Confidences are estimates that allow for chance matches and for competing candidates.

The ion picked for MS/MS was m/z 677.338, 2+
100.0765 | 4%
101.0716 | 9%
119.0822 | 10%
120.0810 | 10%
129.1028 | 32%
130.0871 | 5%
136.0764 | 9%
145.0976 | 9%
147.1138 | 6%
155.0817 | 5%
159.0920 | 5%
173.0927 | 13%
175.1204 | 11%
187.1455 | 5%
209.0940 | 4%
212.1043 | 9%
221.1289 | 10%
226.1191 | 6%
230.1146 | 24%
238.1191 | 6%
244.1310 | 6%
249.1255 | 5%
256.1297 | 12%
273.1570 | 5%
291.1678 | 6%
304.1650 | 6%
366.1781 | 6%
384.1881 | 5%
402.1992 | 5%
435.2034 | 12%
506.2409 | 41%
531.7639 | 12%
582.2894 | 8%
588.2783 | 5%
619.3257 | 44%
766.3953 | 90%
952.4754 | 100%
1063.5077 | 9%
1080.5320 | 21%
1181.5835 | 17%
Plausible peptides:
- ATTQWFIAMER - 0.99
Chemical formula: C61H92N16O17S | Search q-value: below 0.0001 | From protein: Isoleucine--tRNA ligase (ileS, Q72AR5) | Location: 414-424 | Order not fixed by the main ion series: A1-T2
Ion assignments:
  175.1204 y1
  304.1650 y2
  435.2034 y3
  506.2409 y4
  619.3257 y5
  766.3953 y6
  952.4754 y7
  1080.5320 y8
  1181.5835 y9
  173.0927 b2
  402.1992 b4
  588.2783 b5
  1063.5077 y8-NH3
  531.7639 y8-H2O++
  582.2894 y9-H2O++
  155.0817 b2-H2O
  256.1297 b3-H2O
  384.1881 b4-H2O
  145.0976 a2
  212.1043 internal TQ-H2O
  230.1146 internal TQ
  101.0716 Q immonium
  120.0810 F immonium
  159.0920 W immonium

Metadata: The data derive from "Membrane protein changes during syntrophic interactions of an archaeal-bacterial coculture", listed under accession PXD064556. Species listed for the study: Nitratidesulfovibrio vulgaris str. Hildenborough and Methanococcus maripaludis S2. The sample: material: whole cells; medium: CCMA medium, anaerobic, 37 °C; time: stationary phase. Peptides were produced with trypsin as the protease. Spectra were recorded on Orbitrap Exploris 480 using HCD fragmentation.